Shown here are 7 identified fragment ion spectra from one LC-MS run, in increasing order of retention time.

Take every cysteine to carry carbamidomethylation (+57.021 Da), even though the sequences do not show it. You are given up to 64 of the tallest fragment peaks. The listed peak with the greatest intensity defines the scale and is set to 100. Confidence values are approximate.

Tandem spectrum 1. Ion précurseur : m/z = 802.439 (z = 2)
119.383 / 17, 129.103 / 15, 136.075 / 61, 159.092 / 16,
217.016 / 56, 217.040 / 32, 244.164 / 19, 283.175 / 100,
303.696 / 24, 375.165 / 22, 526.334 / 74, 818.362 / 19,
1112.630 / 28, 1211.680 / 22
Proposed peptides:
* AGYTVTDLSGLPGKPK (prob. 0.90)
Matched intensity: 68%
Bonds covered: 4 of 15
Taxon: Streptococcus mutans
Identified fragments:
119.383 / 17 = unknown, 129.103 / 15 = y1-H2O, 136.075 / 61 = imm. Y, 159.092 / 16 = unknown,
217.016 / 56 = unknown, 217.040 / 32 = unknown, 244.164 / 19 = y2, 283.175 / 100 = internal PGK,
303.696 / 24 = unknown, 375.165 / 22 = b4-H2O, 526.334 / 74 = y5, 818.362 / 19 = unknown,
1112.630 / 28 = y11, 1211.680 / 22 = y12

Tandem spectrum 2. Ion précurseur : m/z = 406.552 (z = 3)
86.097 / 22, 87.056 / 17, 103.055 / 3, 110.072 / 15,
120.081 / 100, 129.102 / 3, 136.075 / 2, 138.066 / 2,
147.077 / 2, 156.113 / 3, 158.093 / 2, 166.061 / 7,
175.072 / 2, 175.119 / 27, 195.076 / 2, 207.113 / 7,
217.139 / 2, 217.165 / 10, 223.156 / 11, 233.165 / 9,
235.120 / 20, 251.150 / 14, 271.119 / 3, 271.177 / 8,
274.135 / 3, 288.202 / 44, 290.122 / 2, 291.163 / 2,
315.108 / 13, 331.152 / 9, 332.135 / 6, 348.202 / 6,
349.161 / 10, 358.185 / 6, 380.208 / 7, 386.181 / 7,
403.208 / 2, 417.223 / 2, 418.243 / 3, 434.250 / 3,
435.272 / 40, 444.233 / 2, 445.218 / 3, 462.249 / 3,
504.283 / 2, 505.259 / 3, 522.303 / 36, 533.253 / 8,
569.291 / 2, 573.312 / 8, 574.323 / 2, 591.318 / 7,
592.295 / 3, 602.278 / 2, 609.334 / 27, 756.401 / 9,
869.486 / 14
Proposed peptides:
* NPHLFSSFLR (prob. 0.99)
Matched intensity: 79%
Bonds covered: 7 of 9
Taxon: Streptococcus mutans
Identified fragments:
86.097 / 22 = imm. L/I, 87.056 / 17 = a1, 103.055 / 3 = unknown, 110.072 / 15 = imm. H,
120.081 / 100 = imm. F, 129.102 / 3 = unknown, 136.075 / 2 = unknown, 138.066 / 2 = unknown,
147.077 / 2 = internal SS-CO, 156.113 / 3 = unknown, 158.093 / 2 = y1-NH3, 166.061 / 7 = unknown,
175.072 / 2 = internal SS, 175.119 / 27 = y1, 195.076 / 2 = b2-NH3, 207.113 / 7 = unknown,
217.139 / 2 = unknown, 217.165 / 10 = unknown, 223.156 / 11 = internal HL-CO, 233.165 / 9 = unknown,
235.120 / 20 = internal PH, 251.150 / 14 = internal HL, 271.119 / 3 = unknown, 271.177 / 8 = y2-NH3,
274.135 / 3 = unknown, 288.202 / 44 = y2, 290.122 / 2 = unknown, 291.163 / 2 = unknown,
315.108 / 13 = unknown, 331.152 / 9 = b3-H2O, 332.135 / 6 = b3-NH3, 348.202 / 6 = internal PHL,
349.161 / 10 = b3, 358.185 / 6 = unknown, 380.208 / 7 = unknown, 386.181 / 7 = unknown,
403.208 / 2 = unknown, 417.223 / 2 = unknown, 418.243 / 3 = y3-NH3, 434.250 / 3 = a4,
435.272 / 40 = y3, 444.233 / 2 = b4-H2O, 445.218 / 3 = b4-NH3, 462.249 / 3 = b4,
504.283 / 2 = unknown, 505.259 / 3 = unknown, 522.303 / 36 = y4, 533.253 / 8 = unknown,
569.291 / 2 = unknown, 573.312 / 8 = unknown, 574.323 / 2 = unknown, 591.318 / 7 = y5-H2O,
592.295 / 3 = unknown, 602.278 / 2 = unknown, 609.334 / 27 = y5, 756.401 / 9 = y6,
869.486 / 14 = y7

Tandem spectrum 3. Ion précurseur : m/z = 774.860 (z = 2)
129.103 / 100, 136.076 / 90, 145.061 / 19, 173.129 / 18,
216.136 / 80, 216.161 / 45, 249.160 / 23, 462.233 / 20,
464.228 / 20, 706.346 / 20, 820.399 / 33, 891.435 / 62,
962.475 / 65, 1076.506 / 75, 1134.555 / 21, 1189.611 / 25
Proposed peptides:
* M(ox)PDLNAANLESAMR (prob. 0.99)
Matched intensity: 42%
Bonds covered: 7 of 13
Taxon: Streptococcus mutans
Identified fragments:
129.103 / 100 = unknown, 136.076 / 90 = unknown, 145.061 / 19 = unknown, 173.129 / 18 = unknown,
216.136 / 80 = unknown, 216.161 / 45 = unknown, 249.160 / 23 = unknown, 462.233 / 20 = unknown,
464.228 / 20 = y4, 706.346 / 20 = y6, 820.399 / 33 = y7, 891.435 / 62 = y8,
962.475 / 65 = y9, 1076.506 / 75 = y10, 1134.555 / 21 = unknown, 1189.611 / 25 = y11

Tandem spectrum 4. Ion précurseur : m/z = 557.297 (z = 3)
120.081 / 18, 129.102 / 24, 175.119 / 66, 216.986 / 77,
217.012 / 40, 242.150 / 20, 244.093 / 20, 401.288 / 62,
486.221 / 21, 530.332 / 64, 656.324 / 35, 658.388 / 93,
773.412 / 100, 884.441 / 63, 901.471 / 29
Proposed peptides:
* IQEDLGLQDQEILR (prob. 0.99)
Matched intensity: 78%
Bonds covered: 9 of 13
Taxon: Streptococcus mutans
Identified fragments:
120.081 / 18 = unknown, 129.102 / 24 = unknown, 175.119 / 66 = y1, 216.986 / 77 = unknown,
217.012 / 40 = unknown, 242.150 / 20 = b2, 244.093 / 20 = internal QD, 401.288 / 62 = y3,
486.221 / 21 = b4, 530.332 / 64 = y4, 656.324 / 35 = b6, 658.388 / 93 = y5,
773.412 / 100 = y6, 884.441 / 63 = y7-NH3, 901.471 / 29 = y7

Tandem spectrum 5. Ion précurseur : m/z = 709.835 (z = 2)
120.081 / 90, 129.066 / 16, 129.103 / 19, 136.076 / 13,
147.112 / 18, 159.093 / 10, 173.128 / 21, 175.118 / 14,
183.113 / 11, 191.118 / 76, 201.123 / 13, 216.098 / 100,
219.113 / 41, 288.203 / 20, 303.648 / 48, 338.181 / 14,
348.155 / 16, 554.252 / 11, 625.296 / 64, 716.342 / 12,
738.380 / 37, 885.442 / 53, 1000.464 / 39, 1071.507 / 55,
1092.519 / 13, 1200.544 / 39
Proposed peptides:
* AFEADFIASEYR (prob. 0.99)
Matched intensity: 65%
Bonds covered: 9 of 11
Taxon: Streptococcus mutans
Identified fragments:
120.081 / 90 = imm. F, 129.066 / 16 = unknown, 129.103 / 19 = unknown, 136.076 / 13 = imm. Y,
147.112 / 18 = unknown, 159.093 / 10 = unknown, 173.128 / 21 = unknown, 175.118 / 14 = y1,
183.113 / 11 = unknown, 191.118 / 76 = a2, 201.123 / 13 = unknown, 216.098 / 100 = unknown,
219.113 / 41 = b2, 288.203 / 20 = unknown, 303.648 / 48 = unknown, 338.181 / 14 = y2,
348.155 / 16 = b3, 554.252 / 11 = y4, 625.296 / 64 = y5, 716.342 / 12 = unknown,
738.380 / 37 = y6, 885.442 / 53 = y7, 1000.464 / 39 = y8, 1071.507 / 55 = y9,
1092.519 / 13 = unknown, 1200.544 / 39 = y10

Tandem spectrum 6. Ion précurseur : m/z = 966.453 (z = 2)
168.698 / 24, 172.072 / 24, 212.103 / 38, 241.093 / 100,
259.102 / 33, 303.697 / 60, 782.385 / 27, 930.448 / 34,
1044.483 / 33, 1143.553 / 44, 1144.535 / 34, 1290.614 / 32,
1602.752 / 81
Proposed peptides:
* GNSAPNTFVDFNYMGGIK (prob. 0.90)
Matched intensity: 73%
Bonds covered: 7 of 17
Identified fragments:
168.698 / 24 = unknown, 172.072 / 24 = b2, 212.103 / 38 = internal PN, 241.093 / 100 = b3-H2O,
259.102 / 33 = b3, 303.697 / 60 = unknown, 782.385 / 27 = y7, 930.448 / 34 = unknown,
1044.483 / 33 = y9, 1143.553 / 44 = y10, 1144.535 / 34 = unknown, 1290.614 / 32 = y11,
1602.752 / 81 = y14

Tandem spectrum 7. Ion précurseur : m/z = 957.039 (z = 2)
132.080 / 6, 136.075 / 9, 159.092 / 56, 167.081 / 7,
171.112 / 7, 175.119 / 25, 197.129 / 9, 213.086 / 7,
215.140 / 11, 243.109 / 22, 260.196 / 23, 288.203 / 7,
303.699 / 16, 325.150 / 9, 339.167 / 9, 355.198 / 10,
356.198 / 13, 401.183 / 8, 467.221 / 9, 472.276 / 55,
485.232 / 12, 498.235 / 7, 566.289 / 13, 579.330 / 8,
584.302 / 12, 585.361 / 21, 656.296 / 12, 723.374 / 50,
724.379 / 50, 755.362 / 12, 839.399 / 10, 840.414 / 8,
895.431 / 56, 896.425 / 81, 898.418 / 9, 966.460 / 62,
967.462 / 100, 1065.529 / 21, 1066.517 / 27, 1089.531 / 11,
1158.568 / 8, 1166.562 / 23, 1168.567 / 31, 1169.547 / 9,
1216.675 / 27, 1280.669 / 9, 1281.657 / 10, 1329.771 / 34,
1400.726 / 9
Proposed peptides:
* ELNQVLGSAVFAVLPDIK (prob. 0.90)
Matched intensity: 21%
Bonds covered: 6 of 17
Taxon: Streptococcus mutans
Identified fragments:
132.080 / 6 = unknown, 136.075 / 9 = unknown, 159.092 / 56 = unknown, 167.081 / 7 = unknown,
171.112 / 7 = unknown, 175.119 / 25 = unknown, 197.129 / 9 = unknown, 213.086 / 7 = unknown,
215.140 / 11 = a2, 243.109 / 22 = unknown, 260.196 / 23 = y2, 288.203 / 7 = unknown,
303.699 / 16 = unknown, 325.150 / 9 = unknown, 339.167 / 9 = b3-H2O, 355.198 / 10 = unknown,
356.198 / 13 = unknown, 401.183 / 8 = unknown, 467.221 / 9 = b4-H2O, 472.276 / 55 = y4,
485.232 / 12 = b4, 498.235 / 7 = unknown, 566.289 / 13 = b5-H2O, 579.330 / 8 = unknown,
584.302 / 12 = b5, 585.361 / 21 = y5, 656.296 / 12 = unknown, 723.374 / 50 = unknown,
724.379 / 50 = unknown, 755.362 / 12 = unknown, 839.399 / 10 = unknown, 840.414 / 8 = unknown,
895.431 / 56 = unknown, 896.425 / 81 = unknown, 898.418 / 9 = unknown, 966.460 / 62 = unknown,
967.462 / 100 = unknown, 1065.529 / 21 = unknown, 1066.517 / 27 = unknown, 1089.531 / 11 = unknown,
1158.568 / 8 = unknown, 1166.562 / 23 = unknown, 1168.567 / 31 = unknown, 1169.547 / 9 = unknown,
1216.675 / 27 = y12, 1280.669 / 9 = unknown, 1281.657 / 10 = unknown, 1329.771 / 34 = y13,
1400.726 / 9 = unknown

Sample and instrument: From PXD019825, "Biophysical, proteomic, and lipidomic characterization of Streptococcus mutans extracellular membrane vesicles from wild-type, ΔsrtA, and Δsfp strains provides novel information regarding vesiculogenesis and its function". The biological source of the sample is Streptococcus mutans serotype C. Sample details: material: cytoplasmic membrane; medium: Terleckyj defined medium; genotype: sfp deletion. Protease for the digest: trypsin. The spectra were recorded on Q Exactive HF.